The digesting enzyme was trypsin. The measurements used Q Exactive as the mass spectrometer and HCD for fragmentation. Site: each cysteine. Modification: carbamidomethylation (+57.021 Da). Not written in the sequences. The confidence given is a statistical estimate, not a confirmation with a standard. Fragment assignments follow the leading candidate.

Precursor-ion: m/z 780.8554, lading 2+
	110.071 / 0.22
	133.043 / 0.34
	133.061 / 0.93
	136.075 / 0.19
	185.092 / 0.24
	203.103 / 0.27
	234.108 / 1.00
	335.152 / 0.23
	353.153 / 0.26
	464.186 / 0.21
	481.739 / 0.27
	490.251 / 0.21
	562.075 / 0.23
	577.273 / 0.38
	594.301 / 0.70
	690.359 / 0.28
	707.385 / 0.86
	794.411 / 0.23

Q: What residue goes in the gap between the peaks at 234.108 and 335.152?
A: Gap 101.044: threonine (T), residue mass 101.048.

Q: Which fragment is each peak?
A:
y_2 234.108
y_1 133.061
b_6 707.385
b_5 594.301
b_5-NH3 577.273
immonium C(cam) 133.043
b_6-NH3 690.359
b_9-NH3++ 481.739
internal TT 203.103
b_3 353.153
internal TT-H2O 185.092
y_3 335.152
b_7 794.411
immonium H 110.071
b_9++ 490.251
b_4-NH3 464.186

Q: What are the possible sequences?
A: QSHQIISNASCTTN
Probability: 0.99

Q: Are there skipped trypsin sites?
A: No.

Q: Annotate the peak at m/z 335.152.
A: m/z 335.152 is y_3: the last 3 residues (TTN), charge 1+.

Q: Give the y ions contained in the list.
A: y1, y2 and y3.

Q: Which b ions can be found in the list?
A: b3, b5, b6, b7 and b9.